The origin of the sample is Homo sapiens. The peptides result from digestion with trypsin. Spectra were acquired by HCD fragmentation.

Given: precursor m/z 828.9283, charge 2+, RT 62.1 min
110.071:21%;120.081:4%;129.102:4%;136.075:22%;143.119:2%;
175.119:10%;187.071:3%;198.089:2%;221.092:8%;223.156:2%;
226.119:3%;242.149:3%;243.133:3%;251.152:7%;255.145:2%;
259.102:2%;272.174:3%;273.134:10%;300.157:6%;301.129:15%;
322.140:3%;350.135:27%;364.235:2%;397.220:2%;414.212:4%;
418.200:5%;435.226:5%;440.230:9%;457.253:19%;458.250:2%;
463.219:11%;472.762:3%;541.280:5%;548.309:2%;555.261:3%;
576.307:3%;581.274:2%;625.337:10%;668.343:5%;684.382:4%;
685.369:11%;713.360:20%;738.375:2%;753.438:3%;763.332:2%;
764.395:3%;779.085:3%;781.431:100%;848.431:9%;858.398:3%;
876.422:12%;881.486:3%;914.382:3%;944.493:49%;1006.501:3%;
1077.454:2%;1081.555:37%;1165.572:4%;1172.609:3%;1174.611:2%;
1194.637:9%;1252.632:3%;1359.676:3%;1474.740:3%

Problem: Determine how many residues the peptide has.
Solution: Residues: 15.

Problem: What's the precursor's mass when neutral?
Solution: Multiplying (m/z − 1.00728) by 2 gives a neutral mass of 1655.842 Da.

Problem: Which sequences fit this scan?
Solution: YGELLHYPQVPGGAR
Match confidence: 0.99

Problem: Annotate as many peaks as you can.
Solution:
110.07,imm(H)
136.08,imm(Y)
175.12,y1
187.07,int GE
221.09,b2
223.16,int LH-CO
226.12,int PQ
243.13,int EL
251.15,int LH
273.13,int HY-CO
300.16,int GEL
301.13,int HY
322.14,a3
350.14,b3
364.24,int LLH
414.21,int LHY
435.23,a4
440.23,y5-NH3
457.25,y5
463.22,b4
541.28,y10(2+)
548.31,a5
576.31,b5
684.38,y7
685.37,a6
713.36,b6
781.43,y8
848.43,a7
876.42,b7
944.49,y9
1081.56,y10
1194.64,y11